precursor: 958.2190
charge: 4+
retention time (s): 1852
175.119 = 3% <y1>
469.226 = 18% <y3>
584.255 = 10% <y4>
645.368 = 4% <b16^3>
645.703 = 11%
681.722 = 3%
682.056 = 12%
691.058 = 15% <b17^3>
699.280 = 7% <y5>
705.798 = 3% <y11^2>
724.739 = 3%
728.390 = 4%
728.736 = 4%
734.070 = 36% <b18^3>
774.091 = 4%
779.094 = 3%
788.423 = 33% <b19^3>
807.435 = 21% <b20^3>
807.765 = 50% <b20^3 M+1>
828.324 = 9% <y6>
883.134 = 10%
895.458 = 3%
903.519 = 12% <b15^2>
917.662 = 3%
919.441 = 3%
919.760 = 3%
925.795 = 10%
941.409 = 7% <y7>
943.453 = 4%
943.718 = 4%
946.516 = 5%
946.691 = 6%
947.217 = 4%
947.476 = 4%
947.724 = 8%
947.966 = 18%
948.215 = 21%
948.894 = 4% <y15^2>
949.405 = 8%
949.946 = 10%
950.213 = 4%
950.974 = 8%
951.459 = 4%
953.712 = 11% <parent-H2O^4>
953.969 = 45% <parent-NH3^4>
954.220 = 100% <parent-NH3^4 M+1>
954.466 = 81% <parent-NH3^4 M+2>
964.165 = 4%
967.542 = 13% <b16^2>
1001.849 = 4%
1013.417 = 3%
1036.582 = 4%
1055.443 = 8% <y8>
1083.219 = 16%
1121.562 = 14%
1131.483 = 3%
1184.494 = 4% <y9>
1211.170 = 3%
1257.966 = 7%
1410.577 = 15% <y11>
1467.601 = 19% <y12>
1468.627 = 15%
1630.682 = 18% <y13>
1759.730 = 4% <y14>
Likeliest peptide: RAVRSSVWKRETIVHQHEYGPEENLEDDMYR - probable, 90%
Error: +2.0 ppm
From protein: DNA repair protein complementing XP-A cells (XPA, P23025)
Protein positions: 228-258
Organism: Homo sapiens
Measured neutral mass: 3828.847 Da

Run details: Sample source (organism): Homo sapiens. Digestion protease: trypsin. MS/MS fragmentation: HCD.